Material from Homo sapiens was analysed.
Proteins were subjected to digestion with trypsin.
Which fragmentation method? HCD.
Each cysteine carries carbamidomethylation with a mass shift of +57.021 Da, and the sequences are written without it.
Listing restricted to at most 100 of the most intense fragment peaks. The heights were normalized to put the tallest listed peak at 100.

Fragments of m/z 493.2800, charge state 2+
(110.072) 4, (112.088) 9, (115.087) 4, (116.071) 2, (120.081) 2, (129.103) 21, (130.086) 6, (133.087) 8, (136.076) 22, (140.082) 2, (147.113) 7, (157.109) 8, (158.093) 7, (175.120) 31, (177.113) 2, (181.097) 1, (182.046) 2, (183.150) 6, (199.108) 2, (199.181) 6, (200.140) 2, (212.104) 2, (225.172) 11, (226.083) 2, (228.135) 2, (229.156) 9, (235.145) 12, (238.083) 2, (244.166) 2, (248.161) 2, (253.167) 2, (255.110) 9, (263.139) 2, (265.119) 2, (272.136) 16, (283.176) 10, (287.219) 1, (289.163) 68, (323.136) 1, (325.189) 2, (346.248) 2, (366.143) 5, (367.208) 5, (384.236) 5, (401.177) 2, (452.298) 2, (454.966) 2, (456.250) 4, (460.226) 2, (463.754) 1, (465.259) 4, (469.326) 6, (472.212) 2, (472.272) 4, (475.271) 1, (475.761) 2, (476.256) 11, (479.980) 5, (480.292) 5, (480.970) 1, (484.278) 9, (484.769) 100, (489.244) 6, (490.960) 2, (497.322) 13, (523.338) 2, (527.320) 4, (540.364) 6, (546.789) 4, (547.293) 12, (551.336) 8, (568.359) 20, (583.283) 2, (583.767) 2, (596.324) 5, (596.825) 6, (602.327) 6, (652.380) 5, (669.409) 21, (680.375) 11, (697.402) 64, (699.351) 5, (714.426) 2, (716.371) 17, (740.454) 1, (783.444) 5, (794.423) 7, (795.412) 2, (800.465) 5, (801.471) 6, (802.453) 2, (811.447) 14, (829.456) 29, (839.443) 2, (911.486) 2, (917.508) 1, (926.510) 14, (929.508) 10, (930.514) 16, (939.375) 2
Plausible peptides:
- RLNLAENR	fairly confident, 90%
PTMs: none
Chemical formula: C40H72N16O13
Matched intensity: 61%
Neutral mass: 984.545 Da
Order taken from the database: none
Assigned peaks:
484.769 parent-NH3 2+
289.163 y(2)
697.402 b(6)
175.120 y(1)
829.456 y(7)
669.409 a(6)
568.359 b(5)
716.371 y(6)
272.136 y(2)-NH3
811.447 b(7)
497.322 b(4)
680.375 b(6)-NH3
112.088 immonium R-NH3
484.278 parent-H2O 2+
551.336 b(5)-NH3
157.109 y(1)-H2O
158.093 y(1)-NH3
794.423 b(7)-NH3
489.244 y(4)
469.326 a(4)
540.364 a(5)
602.327 y(5)
480.292 b(4)-NH3
699.351 y(6)-NH3
367.208 b(3)-NH3
384.236 b(3)
200.140 int. LN-CO
228.135 int. LN
253.167 b(2)-NH3
401.177 y(3)-NH3
472.212 y(4)-NH3